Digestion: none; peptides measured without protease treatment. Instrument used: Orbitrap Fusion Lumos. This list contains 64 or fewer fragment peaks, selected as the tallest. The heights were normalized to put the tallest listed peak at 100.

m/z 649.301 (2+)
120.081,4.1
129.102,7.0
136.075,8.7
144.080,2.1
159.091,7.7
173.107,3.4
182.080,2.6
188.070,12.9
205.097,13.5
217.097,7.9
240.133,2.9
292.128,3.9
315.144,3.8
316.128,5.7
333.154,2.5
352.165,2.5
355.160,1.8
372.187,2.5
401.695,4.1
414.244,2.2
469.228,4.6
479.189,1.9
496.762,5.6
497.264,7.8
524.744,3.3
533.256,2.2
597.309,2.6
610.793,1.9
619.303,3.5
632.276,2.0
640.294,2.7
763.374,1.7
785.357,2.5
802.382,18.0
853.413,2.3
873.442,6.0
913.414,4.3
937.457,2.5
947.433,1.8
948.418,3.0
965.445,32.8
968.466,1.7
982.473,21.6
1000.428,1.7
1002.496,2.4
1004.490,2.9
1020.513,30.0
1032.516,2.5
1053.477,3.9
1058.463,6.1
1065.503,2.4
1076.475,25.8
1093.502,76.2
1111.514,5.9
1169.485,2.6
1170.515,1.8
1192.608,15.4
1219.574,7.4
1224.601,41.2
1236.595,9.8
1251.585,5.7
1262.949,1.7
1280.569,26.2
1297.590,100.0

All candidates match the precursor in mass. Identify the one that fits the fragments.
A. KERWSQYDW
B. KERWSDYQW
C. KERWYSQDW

Choice B (KERWSDYQW). Matched b and y fragment ions: 4 for A, 7 for B and 5 for C.

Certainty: 0.99
Peaks accounted for:
205.097: y1 +W
333.154: y2 +Q
414.244: b3 +KER
802.382: b6 +WSD
401.695: b6^2
965.445: b7 +Y
1093.502: b8 +Q
315.144: y2-H2O
316.128: y2-NH3
479.189: y3-NH3
240.133: b2-H2O
785.357: b6-NH3
947.433: b7-H2O
948.418: b7-NH3
1076.475: b8-NH3
1065.503: a8
640.294: precursor-H2O^2
1297.590: precursor
136.075: immonium Y
159.091: immonium W